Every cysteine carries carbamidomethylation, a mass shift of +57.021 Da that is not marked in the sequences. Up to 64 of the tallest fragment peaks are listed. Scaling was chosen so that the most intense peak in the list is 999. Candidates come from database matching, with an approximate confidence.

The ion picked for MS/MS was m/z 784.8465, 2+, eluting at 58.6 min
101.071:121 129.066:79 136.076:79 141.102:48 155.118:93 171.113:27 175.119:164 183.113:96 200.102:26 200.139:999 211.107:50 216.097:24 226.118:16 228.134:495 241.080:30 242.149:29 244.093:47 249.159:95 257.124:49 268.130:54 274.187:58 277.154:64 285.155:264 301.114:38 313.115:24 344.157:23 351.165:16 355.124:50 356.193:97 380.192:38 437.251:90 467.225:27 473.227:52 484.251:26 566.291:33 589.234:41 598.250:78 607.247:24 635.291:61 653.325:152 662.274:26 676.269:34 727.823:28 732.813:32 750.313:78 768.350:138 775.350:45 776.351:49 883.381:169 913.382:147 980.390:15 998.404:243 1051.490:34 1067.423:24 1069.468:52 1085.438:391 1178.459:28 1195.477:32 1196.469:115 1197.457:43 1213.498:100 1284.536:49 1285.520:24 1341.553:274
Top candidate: NIGAQSN[+0.9840]DDSEYVR
How sure: confident, 99%
Lower-ranked matches: nothing close
PTMs: deamidation on N7 | Calculated mass: 1567.6750 Da | Error: +2.2 ppm | Bonds covered: 13 of 13 | Protein: Cytochrome P450 4V2 (CYP4V2, Q6ZWL3) | Taxon: Homo sapiens | Measured neutral mass: 1567.678 Da
Marked peaks: 200.139 = a2, 228.134 = b2, 1085.438 = y9, 1341.553 = y12, 285.155 = b3, 998.404 = y8, 883.381 = y7, 175.119 = y1, 653.325 = y5, 768.350 = y6, 101.071 = imm(Q), 1196.469 = y10-NH3, 1213.498 = y10, 356.193 = b4, 437.251 = y3, 136.076 = imm(Y), 129.066 = int GA, 598.250 = y10-H2O^2+, 274.187 = y2, 268.130 = b3-NH3, 211.107 = b2-NH3, 1284.536 = y11, 257.124 = int GAQ, 566.291 = y4, 1195.477 = y10-H2O, 242.149 = int IGA, 727.823 = y13^2+, 171.113 = int IG, 467.225 = b5-NH3, 662.274 = y12-H2O^2+, 200.102 = int AQ, 484.251 = b5, 216.097 = int QS, 1067.423 = y9-H2O, 607.247 = y10^2+, 344.157 = int GAQS, 980.390 = y8-H2O

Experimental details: The sample was taken from Homo sapiens. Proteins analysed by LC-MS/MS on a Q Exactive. The sample: method: Q Exactive, LC-MS/MS. The protease used was trypsin. Fragmentation method: HCD.